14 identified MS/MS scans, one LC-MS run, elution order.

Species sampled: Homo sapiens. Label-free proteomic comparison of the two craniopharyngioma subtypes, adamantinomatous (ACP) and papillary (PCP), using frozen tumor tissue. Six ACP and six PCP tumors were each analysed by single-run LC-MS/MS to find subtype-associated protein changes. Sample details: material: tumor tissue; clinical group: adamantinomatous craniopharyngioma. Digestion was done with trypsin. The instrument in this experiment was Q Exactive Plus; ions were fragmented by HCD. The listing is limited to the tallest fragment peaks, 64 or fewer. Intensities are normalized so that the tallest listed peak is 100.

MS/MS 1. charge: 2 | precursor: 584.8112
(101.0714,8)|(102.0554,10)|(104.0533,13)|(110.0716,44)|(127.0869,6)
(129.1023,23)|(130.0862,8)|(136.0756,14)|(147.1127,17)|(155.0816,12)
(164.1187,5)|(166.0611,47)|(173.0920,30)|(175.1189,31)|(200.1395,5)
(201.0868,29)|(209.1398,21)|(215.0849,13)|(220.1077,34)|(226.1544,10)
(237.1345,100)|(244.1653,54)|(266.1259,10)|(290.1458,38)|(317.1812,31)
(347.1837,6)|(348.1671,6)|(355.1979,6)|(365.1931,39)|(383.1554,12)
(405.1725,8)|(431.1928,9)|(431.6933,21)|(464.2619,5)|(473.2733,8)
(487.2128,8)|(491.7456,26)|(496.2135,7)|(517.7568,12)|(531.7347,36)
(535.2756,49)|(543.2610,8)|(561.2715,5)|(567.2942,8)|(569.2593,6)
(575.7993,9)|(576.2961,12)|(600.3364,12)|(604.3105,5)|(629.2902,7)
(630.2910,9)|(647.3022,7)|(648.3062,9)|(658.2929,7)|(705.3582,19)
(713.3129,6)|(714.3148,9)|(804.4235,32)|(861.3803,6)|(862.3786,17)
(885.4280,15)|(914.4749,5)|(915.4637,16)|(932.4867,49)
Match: VHQVTMTQPK
Assignment confidence: near certain
Elemental formula: C50H85N15O15S
Calculated monoisotopic mass: 1167.6070 Da
Intensity explained: 50%
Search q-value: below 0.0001
From protein: CAP-Gly domain-containing linker protein 3 (CLIP3, Q96DZ5)
Species: Homo sapiens
Stretches of unproven order: T7-Q8
Ions assigned: 101.0714 (immonium Q); 104.0533 (immonium M); 110.0716 (immonium H); 129.1023 (y1-H2O); 130.0862 (y1-NH3); 147.1127 (y1); 209.1398 (a2); 226.1544 (y2-H2O); 237.1345 (b2); 244.1653 (y2); 266.1259 (int(HQ)); 347.1837 (b3-H2O); 348.1671 (b3-NH3); 355.1979 (y3-NH3); 365.1931 (b3); 464.2619 (b4); 473.2733 (y4); 535.2756 (y9++); 575.7993 (precursor-H2O++); 576.2961 (precursor-NH3++); 604.3105 (y5); 705.3582 (y6); 804.4235 (y7); 914.4749 (y8-H2O); 915.4637 (y8-NH3); 932.4867 (y8)

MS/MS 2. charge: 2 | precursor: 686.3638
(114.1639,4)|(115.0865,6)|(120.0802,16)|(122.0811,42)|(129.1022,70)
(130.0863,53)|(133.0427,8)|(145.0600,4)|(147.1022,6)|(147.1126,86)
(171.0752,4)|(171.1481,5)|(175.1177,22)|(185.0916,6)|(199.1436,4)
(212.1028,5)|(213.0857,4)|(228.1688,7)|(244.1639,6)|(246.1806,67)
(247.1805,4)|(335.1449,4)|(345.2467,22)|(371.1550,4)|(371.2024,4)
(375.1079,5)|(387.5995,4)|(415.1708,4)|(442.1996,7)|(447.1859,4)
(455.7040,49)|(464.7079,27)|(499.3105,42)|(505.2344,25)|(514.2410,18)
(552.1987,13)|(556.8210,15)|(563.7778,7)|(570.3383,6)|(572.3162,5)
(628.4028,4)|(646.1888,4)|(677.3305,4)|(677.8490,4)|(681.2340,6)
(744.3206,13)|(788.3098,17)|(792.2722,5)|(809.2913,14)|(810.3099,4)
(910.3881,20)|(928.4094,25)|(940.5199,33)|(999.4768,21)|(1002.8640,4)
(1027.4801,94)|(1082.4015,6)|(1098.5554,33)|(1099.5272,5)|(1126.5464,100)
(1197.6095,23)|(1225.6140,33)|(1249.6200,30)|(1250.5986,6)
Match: SGDDVRNPSVVVK
Assignment confidence: near certain
Elemental formula: C57H98N18O21
Calculated monoisotopic mass: 1370.7154 Da
Intensity explained: 72%
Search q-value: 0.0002
From protein: Collagen alpha-3(VI) chain (COL6A3, P12111)
Species: Homo sapiens
Stretches of unproven order: S1-G2, V5-N7, P8-S9
Ions assigned: 129.1022 (y1-H2O); 130.0863 (y1-NH3); 145.0600 (b2); 147.1126 (y1); 171.1481 (int(VV-CO)); 185.0916 (int(PS)); 199.1436 (int(VV)); 212.1028 (int(NP)); 228.1688 (y2-H2O); 246.1806 (y2); 345.2467 (y3); 371.2024 (int(DVR)); 375.1079 (b4); 455.7040 (b9-H2O++); 464.7079 (b9++); 499.3105 (y9++); 505.2344 (b10-H2O++); 514.2410 (b10++); 556.8210 (y10++); 563.7778 (b11++); 628.4028 (y6); 677.8490 (precursor-NH3++); 744.3206 (b7); 910.3881 (b9-H2O); 928.4094 (b9); 999.4768 (a10); 1027.4801 (b10); 1098.5554 (a11); 1126.5464 (b11); 1225.6140 (b12)

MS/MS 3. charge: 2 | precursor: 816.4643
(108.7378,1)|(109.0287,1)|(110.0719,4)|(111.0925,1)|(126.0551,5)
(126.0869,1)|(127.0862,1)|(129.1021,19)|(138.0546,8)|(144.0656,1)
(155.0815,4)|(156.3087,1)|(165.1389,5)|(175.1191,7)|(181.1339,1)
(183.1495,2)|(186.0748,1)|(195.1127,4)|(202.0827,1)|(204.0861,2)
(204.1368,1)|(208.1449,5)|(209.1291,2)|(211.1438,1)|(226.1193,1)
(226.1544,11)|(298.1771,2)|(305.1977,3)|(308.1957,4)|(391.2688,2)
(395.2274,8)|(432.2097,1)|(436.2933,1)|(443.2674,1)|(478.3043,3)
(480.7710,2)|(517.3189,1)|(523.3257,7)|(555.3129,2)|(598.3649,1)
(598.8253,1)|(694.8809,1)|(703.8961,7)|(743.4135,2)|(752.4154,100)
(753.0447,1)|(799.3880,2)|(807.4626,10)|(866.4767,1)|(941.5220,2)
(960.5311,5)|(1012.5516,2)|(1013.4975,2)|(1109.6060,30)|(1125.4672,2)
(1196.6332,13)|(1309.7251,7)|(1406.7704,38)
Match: KPPLSPAQTNPVVQR
Assignment confidence: near certain
Elemental formula: C72H122N22O21
Calculated monoisotopic mass: 1630.9155 Da
Intensity explained: 76%
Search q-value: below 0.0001
From protein: MICAL-like protein 2 (MICALL2, Q8IY33)
Species: Homo sapiens
Stretches of unproven order: Q8-N10, P11-Q14
Ions assigned: 175.1191 (y1); 183.1495 (int(PL-CO)); 195.1127 (int(PP)); 208.1449 (b2-H2O); 209.1291 (b2-NH3); 211.1438 (int(PL)); 226.1544 (b2); 298.1771 (int(PLS)); 305.1977 (b3-H2O); 308.1957 (int(PPL)); 395.2274 (int(PPLS)); 436.2933 (b4); 523.3257 (b5); 555.3129 (y10++); 598.3649 (y5); 598.8253 (y11++); 694.8809 (y13-H2O++); 703.8961 (y13++); 743.4135 (y14-H2O++); 752.4154 (y14++); 807.4626 (precursor-H2O++); 941.5220 (y8); 1012.5516 (y9); 1109.6060 (y10); 1196.6332 (y11); 1309.7251 (y12); 1406.7704 (y13)

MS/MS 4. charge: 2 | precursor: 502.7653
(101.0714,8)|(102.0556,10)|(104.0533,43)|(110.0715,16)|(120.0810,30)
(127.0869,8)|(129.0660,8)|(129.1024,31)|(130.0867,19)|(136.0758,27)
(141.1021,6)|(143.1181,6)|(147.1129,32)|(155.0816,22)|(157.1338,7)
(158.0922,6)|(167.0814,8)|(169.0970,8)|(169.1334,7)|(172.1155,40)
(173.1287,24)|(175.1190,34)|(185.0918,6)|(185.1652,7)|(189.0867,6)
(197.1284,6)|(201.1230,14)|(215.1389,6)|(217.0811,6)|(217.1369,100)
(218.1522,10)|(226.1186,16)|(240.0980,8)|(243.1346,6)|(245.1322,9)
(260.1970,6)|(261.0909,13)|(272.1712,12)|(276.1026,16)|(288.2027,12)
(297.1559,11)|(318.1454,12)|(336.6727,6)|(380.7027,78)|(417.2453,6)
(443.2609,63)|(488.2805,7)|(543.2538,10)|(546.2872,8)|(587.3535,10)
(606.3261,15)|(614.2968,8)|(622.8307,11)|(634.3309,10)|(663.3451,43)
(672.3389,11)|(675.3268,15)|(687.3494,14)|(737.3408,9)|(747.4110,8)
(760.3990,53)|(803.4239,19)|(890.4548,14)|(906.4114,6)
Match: MIPGYPQAK
Assignment confidence: near certain
Elemental formula: C46H73N11O12S
Calculated monoisotopic mass: 1003.5161 Da
Intensity explained: 57%
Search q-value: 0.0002
From protein: Anoctamin-10 (ANO10, Q9NW15)
Species: Homo sapiens
Stretches of unproven order: M1-I2, P6-Q7
Ions assigned: 101.0714 (immonium Q); 104.0533 (immonium M); 127.0869 (int(PG-CO)); 129.1024 (y1-H2O); 130.0867 (y1-NH3); 136.0758 (immonium Y); 147.1129 (y1); 155.0816 (int(PG)); 201.1230 (y2-NH3); 217.1369 (a2); 218.1522 (y2); 226.1186 (int(PQ)); 245.1322 (b2); 297.1559 (int(PQA)); 318.1454 (int(PGY)); 380.7027 (y7++); 443.2609 (y4); 543.2538 (int(PGYPQ)); 606.3261 (y5); 614.2968 (int(PGYPQA)); 663.3451 (y6); 760.3990 (y7)

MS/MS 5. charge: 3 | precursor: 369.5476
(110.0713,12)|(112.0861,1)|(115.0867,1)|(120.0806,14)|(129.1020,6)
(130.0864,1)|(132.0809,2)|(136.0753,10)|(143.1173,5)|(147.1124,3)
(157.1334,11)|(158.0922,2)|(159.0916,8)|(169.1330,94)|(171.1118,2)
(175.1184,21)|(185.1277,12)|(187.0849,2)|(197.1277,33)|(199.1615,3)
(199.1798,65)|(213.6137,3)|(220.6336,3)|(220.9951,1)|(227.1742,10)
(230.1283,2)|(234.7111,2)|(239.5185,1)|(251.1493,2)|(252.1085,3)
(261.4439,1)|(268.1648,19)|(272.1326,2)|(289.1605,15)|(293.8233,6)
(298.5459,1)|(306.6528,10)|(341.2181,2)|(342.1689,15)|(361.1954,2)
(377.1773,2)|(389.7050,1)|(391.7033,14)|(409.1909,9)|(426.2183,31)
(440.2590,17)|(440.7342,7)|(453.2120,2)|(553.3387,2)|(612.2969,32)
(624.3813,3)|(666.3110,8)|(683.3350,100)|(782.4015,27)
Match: ILPVAWHNR as its M+1 isotope
Assignment confidence: very likely
Elemental formula: C52H80N16O11
Calculated monoisotopic mass: 1104.6192 Da
Intensity explained: 82%
Stretches of unproven order: none
Ions assigned: 110.0713 (immonium H); 112.0861 (immonium R-NH3); 143.1173 (int(VA-CO)); 158.0922 (y1-NH3); 159.0916 (immonium W); 169.1330 (int(PV-CO)); 171.1118 (int(VA)); 175.1184 (y1); 197.1277 (int(PV)); 199.1798 (a2); 213.6137 (y3++); 227.1742 (b2); 252.1085 (int(HN)); 268.1648 (int(PVA)); 272.1326 (y2-NH3); 289.1605 (y2); 293.8233 (y7+++); 306.6528 (y4++); 342.1689 (y5++); 391.7033 (y6++); 409.1909 (y3-NH3); 426.2183 (y3); 612.2969 (y4); 666.3110 (y5-NH3); 683.3350 (y5); 782.4015 (y6)

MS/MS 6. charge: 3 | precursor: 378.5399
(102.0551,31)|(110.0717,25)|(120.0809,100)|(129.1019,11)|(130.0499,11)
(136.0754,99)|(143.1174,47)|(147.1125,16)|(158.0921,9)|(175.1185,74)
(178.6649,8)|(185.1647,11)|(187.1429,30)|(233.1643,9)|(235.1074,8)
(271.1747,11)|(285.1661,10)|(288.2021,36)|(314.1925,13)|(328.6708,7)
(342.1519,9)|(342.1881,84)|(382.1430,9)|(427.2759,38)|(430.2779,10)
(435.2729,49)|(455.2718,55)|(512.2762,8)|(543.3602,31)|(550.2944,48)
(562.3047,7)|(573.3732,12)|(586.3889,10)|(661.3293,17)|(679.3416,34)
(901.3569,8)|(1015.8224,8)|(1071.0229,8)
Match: RQGLEDFLR
Assignment confidence: near certain
Elemental formula: C49H80N16O15
Calculated monoisotopic mass: 1132.5989 Da
Intensity explained: 60%
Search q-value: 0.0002
From protein: Sorting nexin-10 (SNX10, Q9Y5X0)
Species: Homo sapiens
Stretches of unproven order: R1-Q2
Ions assigned: 102.0551 (immonium E); 120.0809 (immonium F); 158.0921 (y1-NH3); 175.1185 (y1); 271.1747 (y2-NH3); 285.1661 (b2); 288.2021 (y2); 314.1925 (a3); 342.1881 (b3); 427.2759 (a4); 435.2729 (y3); 455.2718 (b4); 550.2944 (y4); 661.3293 (y5-H2O); 679.3416 (y5)

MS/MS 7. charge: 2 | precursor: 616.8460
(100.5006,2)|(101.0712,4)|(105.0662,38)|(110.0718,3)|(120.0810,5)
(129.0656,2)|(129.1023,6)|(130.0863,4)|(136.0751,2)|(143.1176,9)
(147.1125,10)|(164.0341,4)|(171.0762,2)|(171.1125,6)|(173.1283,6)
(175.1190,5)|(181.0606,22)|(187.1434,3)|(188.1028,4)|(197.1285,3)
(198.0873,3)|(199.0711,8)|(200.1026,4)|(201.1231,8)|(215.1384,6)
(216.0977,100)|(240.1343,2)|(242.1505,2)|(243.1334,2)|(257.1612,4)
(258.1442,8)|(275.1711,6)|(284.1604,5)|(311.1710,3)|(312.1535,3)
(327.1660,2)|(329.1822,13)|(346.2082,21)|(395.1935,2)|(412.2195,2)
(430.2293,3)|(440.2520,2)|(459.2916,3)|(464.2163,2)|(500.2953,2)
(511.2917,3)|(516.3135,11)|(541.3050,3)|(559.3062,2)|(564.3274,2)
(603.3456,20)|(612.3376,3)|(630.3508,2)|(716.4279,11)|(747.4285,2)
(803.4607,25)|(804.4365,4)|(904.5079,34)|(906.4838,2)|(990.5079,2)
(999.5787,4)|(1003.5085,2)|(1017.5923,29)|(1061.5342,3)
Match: SQLTSLSGIAQK
Assignment confidence: near certain
Elemental formula: C52H93N15O19
Calculated monoisotopic mass: 1231.6772 Da
Intensity explained: 76%
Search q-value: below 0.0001
From protein: F-box only protein 32 (FBXO32, Q969P5)
Species: Homo sapiens
Stretches of unproven order: S1-Q2
Ions assigned: 101.0712 (immonium Q); 129.1023 (y1-H2O); 130.0863 (y1-NH3); 143.1176 (int(GI-CO)); 147.1125 (y1); 171.1125 (int(GI)); 173.1283 (int(SL-CO)); 187.1434 (int(LT-CO)); 188.1028 (a2); 197.1285 (int(LT-H2O)); 198.0873 (b2-H2O); 199.0711 (b2-NH3); 200.1026 (int(AQ)); 201.1231 (int(SL)); 215.1384 (int(LT)); 216.0977 (b2); 242.1505 (int(QL)); 257.1612 (y2-H2O); 258.1442 (y2-NH3); 275.1711 (y2); 311.1710 (b3-H2O); 312.1535 (b3-NH3); 329.1822 (b3); 346.2082 (y3); 412.2195 (b4-H2O); 430.2293 (b4); 459.2916 (y4); 500.2953 (y10-H2O++); 516.3135 (y5); 564.3274 (y11-H2O++); 603.3456 (y6); 612.3376 (b6-H2O); 630.3508 (b6); 716.4279 (y7); 803.4607 (y8); 904.5079 (y9); 999.5787 (y10-H2O); 1017.5923 (y10)

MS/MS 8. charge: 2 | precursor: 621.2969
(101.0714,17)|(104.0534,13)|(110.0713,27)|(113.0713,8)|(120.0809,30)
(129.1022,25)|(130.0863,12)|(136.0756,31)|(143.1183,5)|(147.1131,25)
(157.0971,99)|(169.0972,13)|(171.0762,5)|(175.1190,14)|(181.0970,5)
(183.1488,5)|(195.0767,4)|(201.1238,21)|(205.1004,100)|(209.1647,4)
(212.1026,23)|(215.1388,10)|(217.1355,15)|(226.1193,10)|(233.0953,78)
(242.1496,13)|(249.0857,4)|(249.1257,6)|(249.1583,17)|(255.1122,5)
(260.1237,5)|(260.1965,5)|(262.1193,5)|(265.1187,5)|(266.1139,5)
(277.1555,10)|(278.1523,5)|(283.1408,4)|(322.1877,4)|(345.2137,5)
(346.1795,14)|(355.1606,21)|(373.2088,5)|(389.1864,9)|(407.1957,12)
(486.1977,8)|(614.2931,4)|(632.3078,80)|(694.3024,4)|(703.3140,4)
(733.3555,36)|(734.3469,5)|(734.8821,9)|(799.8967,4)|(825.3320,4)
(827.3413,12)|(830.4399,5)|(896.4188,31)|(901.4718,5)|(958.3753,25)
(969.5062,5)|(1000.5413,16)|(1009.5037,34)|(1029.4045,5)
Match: TMLYTPQEMK
Assignment confidence: near certain
Elemental formula: C54H88N12O17S2
Calculated monoisotopic mass: 1240.5832 Da
Intensity explained: 56%
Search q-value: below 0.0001
From protein: RuvB-like 1 (RUVBL1, Q9Y265)
Species: Homo sapiens
Stretches of unproven order: T1-M2, P6-Q7
Ions assigned: 101.0714 (immonium Q); 104.0534 (immonium M); 129.1022 (y1-H2O); 130.0863 (y1-NH3); 136.0756 (immonium Y); 147.1131 (y1); 205.1004 (a2); 226.1193 (int(PQ)); 233.0953 (b2); 249.1583 (int(LY-CO)); 265.1187 (int(YT)); 277.1555 (int(LY)); 278.1523 (y2); 346.1795 (b3); 355.1606 (int(PQE)); 389.1864 (y3-H2O); 407.1957 (y3); 614.2931 (y5-H2O); 632.3078 (y5); 733.3555 (y6); 896.4188 (y7); 1009.5037 (y8)

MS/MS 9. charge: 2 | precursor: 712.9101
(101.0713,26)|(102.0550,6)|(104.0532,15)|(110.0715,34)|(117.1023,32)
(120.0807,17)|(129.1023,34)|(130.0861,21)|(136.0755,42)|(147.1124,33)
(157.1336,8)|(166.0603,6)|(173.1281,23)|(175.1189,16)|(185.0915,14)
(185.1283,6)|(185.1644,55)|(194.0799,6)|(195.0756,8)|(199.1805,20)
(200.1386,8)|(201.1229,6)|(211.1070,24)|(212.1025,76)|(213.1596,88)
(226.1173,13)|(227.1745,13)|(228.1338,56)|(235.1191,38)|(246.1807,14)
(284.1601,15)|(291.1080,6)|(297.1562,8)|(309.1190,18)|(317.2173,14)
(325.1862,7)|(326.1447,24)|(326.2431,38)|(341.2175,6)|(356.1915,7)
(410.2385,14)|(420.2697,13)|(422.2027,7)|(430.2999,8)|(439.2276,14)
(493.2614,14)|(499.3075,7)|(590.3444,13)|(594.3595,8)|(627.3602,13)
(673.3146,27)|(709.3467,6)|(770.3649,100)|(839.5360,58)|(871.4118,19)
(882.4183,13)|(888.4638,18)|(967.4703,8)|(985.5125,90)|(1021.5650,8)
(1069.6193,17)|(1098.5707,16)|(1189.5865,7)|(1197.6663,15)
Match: VQQTEPQALLAVK
Assignment confidence: near certain
Elemental formula: C63H109N17O20
Calculated monoisotopic mass: 1423.8035 Da
Intensity explained: 28%
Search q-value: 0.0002
From protein: Adenomatous polyposis coli protein 2 (APC2, O95996)
Species: Homo sapiens
Stretches of unproven order: V1-Q2, T4-E5, P6-L9
Ions assigned: 101.0713 (immonium Q); 102.0550 (immonium E); 129.1023 (y1-H2O); 130.0861 (y1-NH3); 147.1124 (y1); 200.1386 (a2); 211.1070 (b2-NH3); 228.1338 (b2); 246.1807 (y2); 297.1562 (int(PQA)); 317.2173 (y3); 356.1915 (b3); 410.2385 (int(PQAL)); 420.2697 (y8++); 430.2999 (y4); 439.2276 (b4-H2O); 590.3444 (y11-H2O++); 594.3595 (int(PQALLA)); 839.5360 (y8); 1069.6193 (y10)

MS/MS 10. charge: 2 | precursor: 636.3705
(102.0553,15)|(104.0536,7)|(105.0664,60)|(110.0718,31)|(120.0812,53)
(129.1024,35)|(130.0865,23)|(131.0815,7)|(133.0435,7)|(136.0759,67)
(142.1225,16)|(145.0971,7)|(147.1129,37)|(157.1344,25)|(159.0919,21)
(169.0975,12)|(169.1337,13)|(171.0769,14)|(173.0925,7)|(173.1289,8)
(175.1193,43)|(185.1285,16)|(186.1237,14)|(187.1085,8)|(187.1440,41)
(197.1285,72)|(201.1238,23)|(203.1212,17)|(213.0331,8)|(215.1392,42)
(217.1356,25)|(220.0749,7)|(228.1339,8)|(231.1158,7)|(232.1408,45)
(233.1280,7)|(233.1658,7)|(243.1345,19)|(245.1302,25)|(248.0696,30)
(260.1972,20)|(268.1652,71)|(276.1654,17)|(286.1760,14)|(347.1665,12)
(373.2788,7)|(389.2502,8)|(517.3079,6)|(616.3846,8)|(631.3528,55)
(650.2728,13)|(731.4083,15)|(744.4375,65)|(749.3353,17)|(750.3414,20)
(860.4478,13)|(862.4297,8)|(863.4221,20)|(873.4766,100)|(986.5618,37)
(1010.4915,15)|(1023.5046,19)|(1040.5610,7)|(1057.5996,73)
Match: LTALEINQITR
Assignment confidence: near certain
Elemental formula: C55H98N16O18
Calculated monoisotopic mass: 1270.7245 Da
Intensity explained: 47%
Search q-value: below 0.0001
From protein: WD repeat-containing protein 35 (WDR35, Q9P2L0)
Species: Homo sapiens
Stretches of unproven order: L1-T2
Ions assigned: 102.0553 (immonium E); 145.0971 (int(TA-CO)); 157.1344 (int(AL-CO)); 173.0925 (int(TA)); 175.1193 (y1); 185.1285 (int(AL)); 187.1440 (a2); 197.1285 (b2-H2O); 215.1392 (b2); 228.1339 (int(IN)); 243.1345 (int(LE)); 268.1652 (b3-H2O); 276.1654 (y2); 286.1760 (b3); 389.2502 (y3); 517.3079 (y4); 631.3528 (y5); 744.4375 (y6); 873.4766 (y7); 986.5618 (y8); 1057.5996 (y9)

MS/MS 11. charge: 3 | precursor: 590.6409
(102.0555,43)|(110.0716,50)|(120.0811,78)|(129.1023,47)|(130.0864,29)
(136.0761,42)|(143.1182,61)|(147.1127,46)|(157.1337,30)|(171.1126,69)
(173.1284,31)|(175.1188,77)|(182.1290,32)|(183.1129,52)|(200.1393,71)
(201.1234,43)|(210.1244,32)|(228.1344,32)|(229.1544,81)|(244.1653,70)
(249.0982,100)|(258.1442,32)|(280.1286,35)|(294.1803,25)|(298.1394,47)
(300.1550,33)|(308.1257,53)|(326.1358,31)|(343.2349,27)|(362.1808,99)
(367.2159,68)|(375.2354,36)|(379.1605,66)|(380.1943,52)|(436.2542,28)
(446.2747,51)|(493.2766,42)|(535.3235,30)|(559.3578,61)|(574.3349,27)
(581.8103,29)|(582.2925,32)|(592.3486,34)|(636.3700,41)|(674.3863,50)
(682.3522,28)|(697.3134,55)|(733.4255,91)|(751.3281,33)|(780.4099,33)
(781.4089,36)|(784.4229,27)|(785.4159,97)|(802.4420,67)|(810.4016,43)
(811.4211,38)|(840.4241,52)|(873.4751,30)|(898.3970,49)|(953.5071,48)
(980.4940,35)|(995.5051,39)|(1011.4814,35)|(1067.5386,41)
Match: EIHLVSNEDPTVAAFK
Assignment confidence: near certain
Elemental formula: C79H124N20O26
Calculated monoisotopic mass: 1768.8996 Da
Intensity explained: 29%
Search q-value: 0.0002
From protein: Protein mono-ADP-ribosyltransferase PARP9 (PARP9, Q8IXQ6)
Species: Homo sapiens
Stretches of unproven order: E1-H3, S6-D9
Ions assigned: 102.0555 (a1); 110.0716 (immonium H); 120.0811 (immonium F); 129.1023 (y1-H2O); 130.0864 (y1-NH3); 147.1127 (y1); 183.1129 (y3++); 294.1803 (y2); 362.1808 (b3-H2O); 367.2159 (y7++); 380.1943 (b3); 436.2542 (y4); 493.2766 (b4); 535.3235 (y5); 574.3349 (b5-H2O); 592.3486 (b5); 636.3700 (y6); 733.4255 (y7)

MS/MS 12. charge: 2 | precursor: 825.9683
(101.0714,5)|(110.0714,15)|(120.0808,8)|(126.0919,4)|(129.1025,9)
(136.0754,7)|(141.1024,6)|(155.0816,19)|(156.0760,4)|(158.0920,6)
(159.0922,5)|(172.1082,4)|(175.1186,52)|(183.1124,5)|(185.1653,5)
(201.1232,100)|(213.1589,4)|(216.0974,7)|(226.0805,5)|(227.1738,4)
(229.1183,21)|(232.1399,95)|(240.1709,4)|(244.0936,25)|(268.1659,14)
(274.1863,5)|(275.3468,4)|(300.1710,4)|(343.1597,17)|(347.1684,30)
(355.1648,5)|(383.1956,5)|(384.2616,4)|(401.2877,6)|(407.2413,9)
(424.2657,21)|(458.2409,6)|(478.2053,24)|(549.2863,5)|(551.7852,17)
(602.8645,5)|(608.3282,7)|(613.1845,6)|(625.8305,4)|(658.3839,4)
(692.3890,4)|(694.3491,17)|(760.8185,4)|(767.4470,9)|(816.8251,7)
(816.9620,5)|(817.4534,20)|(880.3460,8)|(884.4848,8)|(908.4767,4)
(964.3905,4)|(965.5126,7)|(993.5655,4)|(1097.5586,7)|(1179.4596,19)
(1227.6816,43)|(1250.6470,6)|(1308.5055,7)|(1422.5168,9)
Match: GPLRPFVPEQELLR
Assignment confidence: near certain
Elemental formula: C76H123N21O20
Calculated monoisotopic mass: 1649.9253 Da
Intensity explained: 32%
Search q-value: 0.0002
From protein: Alpha-tubulin N-acetyltransferase 1 (ATAT1, Q5SQI0)
Species: Homo sapiens
Stretches of unproven order: G1-P2, P5-V7, P8-E9, Q10-E11
Ions assigned: 101.0714 (immonium Q); 120.0808 (immonium F); 155.0816 (b2); 158.0920 (y1-NH3); 175.1186 (y1); 240.1709 (a3); 268.1659 (b3); 384.2616 (y3-NH3); 401.2877 (y3); 407.2413 (b4-NH3); 424.2657 (b4); 625.8305 (b11++); 658.3839 (y5); 692.3890 (y11++); 767.4470 (b7); 816.9620 (precursor-H2O++); 817.4534 (precursor-NH3++); 884.4848 (y7); 993.5655 (b9); 1227.6816 (y10); 1250.6470 (b11)

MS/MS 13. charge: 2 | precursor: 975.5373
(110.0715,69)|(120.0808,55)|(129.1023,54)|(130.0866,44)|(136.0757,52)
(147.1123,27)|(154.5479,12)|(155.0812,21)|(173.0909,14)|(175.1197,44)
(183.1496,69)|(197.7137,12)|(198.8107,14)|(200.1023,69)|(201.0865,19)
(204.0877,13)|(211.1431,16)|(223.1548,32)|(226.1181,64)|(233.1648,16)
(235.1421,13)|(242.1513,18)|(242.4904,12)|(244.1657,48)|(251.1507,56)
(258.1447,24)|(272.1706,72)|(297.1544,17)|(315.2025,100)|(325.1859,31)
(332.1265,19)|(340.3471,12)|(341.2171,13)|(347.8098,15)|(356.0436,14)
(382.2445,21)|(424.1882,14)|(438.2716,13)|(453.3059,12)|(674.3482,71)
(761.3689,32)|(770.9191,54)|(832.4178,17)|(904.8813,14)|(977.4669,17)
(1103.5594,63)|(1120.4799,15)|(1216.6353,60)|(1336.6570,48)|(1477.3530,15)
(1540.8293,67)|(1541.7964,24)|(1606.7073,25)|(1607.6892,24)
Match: AQPLPQVLGLTASPGTGGASK
Assignment confidence: very likely
Elemental formula: C85H144N24O28
Calculated monoisotopic mass: 1949.0582 Da
Intensity explained: 35%
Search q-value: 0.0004
From protein: ATP-dependent RNA helicase DHX58 (DHX58, Q96C10)
Species: Homo sapiens
Stretches of unproven order: A1-Q2, P5-V7, G9-T11, P14-S20
Ions assigned: 129.1023 (y1-H2O); 130.0866 (y1-NH3); 147.1123 (y1); 200.1023 (b2); 297.1544 (b3); 325.1859 (int(PQV)); 341.2171 (int(QVL)); 438.2716 (int(LPQV)); 674.3482 (y8); 761.3689 (y9); 770.9191 (y17++); 832.4178 (y10); 1103.5594 (y13); 1216.6353 (y14); 1540.8293 (y17)

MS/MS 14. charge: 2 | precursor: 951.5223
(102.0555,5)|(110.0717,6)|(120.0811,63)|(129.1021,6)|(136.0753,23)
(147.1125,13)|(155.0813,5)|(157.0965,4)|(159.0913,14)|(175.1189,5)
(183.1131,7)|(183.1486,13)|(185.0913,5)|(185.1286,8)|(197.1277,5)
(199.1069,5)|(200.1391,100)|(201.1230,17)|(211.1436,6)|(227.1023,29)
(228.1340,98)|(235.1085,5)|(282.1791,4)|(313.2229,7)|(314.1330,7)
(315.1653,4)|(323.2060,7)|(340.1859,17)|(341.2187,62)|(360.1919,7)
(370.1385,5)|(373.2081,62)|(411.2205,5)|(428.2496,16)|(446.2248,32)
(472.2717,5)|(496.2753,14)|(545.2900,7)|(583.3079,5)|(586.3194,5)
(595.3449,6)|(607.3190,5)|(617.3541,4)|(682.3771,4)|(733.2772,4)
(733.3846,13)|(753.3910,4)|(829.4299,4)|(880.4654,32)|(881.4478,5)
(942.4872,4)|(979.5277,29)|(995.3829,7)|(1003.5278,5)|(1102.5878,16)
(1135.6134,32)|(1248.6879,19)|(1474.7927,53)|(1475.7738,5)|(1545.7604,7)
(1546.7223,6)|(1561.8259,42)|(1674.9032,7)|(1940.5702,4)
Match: NLISPELGVVFFNVPEK
Assignment confidence: near certain
Elemental formula: C90H140N20O25
Calculated monoisotopic mass: 1901.0299 Da
Intensity explained: 74%
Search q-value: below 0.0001
From protein: Microtubule-associated protein 1A (MAP1A, P78559)
Species: Homo sapiens
Stretches of unproven order: N1-L2, P5-E6, G8-V9, V10-F11, P15-E16
Ions assigned: 102.0555 (immonium E); 120.0811 (immonium F); 129.1021 (y1-H2O); 147.1125 (y1); 157.0965 (int(GV)); 183.1131 (int(IS-H2O)); 185.0913 (int(SP)); 197.1277 (int(VP)); 199.1069 (int(PE-CO)); 200.1391 (a2); 201.1230 (int(IS)); 227.1023 (int(PE)); 228.1340 (b2); 313.2229 (a3); 314.1330 (int(SPE)); 323.2060 (b3-H2O); 340.1859 (int(PEL)); 341.2187 (b3); 373.2081 (y3); 411.2205 (b4-NH3); 428.2496 (b4); 472.2717 (y4); 496.2753 (int(PELGV)); 586.3194 (y5); 595.3449 (int(PELGVV)); 733.3846 (y6); 979.5277 (y8); 1135.6134 (y10); 1248.6879 (y11); 1474.7927 (y13); 1561.8259 (y14); 1674.9032 (y15)